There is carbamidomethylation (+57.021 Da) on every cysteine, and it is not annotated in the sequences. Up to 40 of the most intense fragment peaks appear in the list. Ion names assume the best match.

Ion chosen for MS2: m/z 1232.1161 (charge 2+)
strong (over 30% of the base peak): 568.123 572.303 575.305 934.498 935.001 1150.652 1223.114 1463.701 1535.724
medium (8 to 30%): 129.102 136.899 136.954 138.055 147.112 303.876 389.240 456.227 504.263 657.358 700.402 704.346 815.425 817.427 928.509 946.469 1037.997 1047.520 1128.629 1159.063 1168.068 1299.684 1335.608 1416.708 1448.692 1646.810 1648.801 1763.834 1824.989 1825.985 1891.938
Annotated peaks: [(1223.114, "p-18^2"), (572.303, "b(5)"), (1535.724, "y(13)"), (575.305, "y(5)"), (1128.629, "b(10)"), (1763.834, "y(15)"), (1335.608, "y(11)"), (928.509, "b(8)"), (1159.063, "b(20)^2"), (1648.801, "y(14)"), (389.240, "y(3)"), (1891.938, "y(16)"), (700.402, "b(6)"), (817.427, "y(7)"), (704.346, "y(6)"), (504.263, "y(4)"), (815.425, "b(7)"), (1037.997, "b(18)^2"), (946.469, "y(8)"), (1448.692, "y(12)"), (147.112, "y(1)"), (1168.068, "y(20)^2"), (1047.520, "y(9)"), (129.102, "y(1)-18"), (1416.708, "b(12)"), (1646.810, "b(14)")]
Possible peptides:
1. KTNLDKDLSLCQTELEADLEK (99%)
Modified residues: only the fixed ones; Monoisotopic mass: 2462.2210 Da; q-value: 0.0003; Source protein: Sorbin and SH3 domain-containing protein 1 (SORBS1, Q9BX66); Taxon: Homo sapiens; Order not shown by the fragments: T2-D5, C11-Q12, L19-E20

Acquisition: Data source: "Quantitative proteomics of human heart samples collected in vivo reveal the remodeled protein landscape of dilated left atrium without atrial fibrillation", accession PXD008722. Sample: Homo sapiens. Recorded for this sample: material: right atrium biopsy; clinical group: mitral valve regurgitation; fraction: 10. Peptides were produced with trypsin as the protease. The mass spectrometer used was Q Exactive, with HCD as the fragmentation method.